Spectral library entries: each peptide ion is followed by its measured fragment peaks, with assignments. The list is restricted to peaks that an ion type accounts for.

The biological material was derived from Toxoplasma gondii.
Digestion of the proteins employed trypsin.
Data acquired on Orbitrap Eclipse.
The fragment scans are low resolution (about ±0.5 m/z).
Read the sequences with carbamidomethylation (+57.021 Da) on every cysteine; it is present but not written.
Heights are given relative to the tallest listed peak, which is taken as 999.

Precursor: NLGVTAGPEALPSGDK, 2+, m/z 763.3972
mz 200.2 abund 371 "a2"
mz 228.2 abund 434 "b2"
mz 245.1 abund 239 "y2-NH3"
mz 285.1 abund 490 "b3"
mz 503.4 abund 999 "y5"
mz 512.4 abund 277 "y11-H2O²⁺"
mz 616.5 abund 343 "y6"
mz 754.7 abund 296 "p-H2O²⁺"
mz 913.6 abund 307 "y9"
mz 970.6 abund 443 "y10"
mz 971.6 abund 248 "y10+i"
mz 1041.7 abund 359 "y11"
mz 1142.6 abund 480 "y12"
mz 1143.8 abund 264 "y12+i"
mz 1298.9 abund 282 "y14"
P(correct): 0.99

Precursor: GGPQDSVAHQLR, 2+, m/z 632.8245
mz 115.1 abund 28 "b2"
mz 175.2 abund 90 "y1"
mz 288.3 abund 30 "y2"
mz 322.2 abund 999 "b4-H2O"
mz 437.3 abund 98 "b5-H2O"
mz 553.5 abund 45 "y4"
mz 575.8 abund 80 "y10²⁺"
mz 604.4 abund 46 "y11²⁺"
mz 624.5 abund 154 "y5"
mz 625.4 abund 29 "y5+i"
mz 723.5 abund 38 "y6"
mz 810.5 abund 73 "y7"
mz 925.6 abund 69 "y8"
mz 926.6 abund 32 "y8+i"
P(correct): 0.99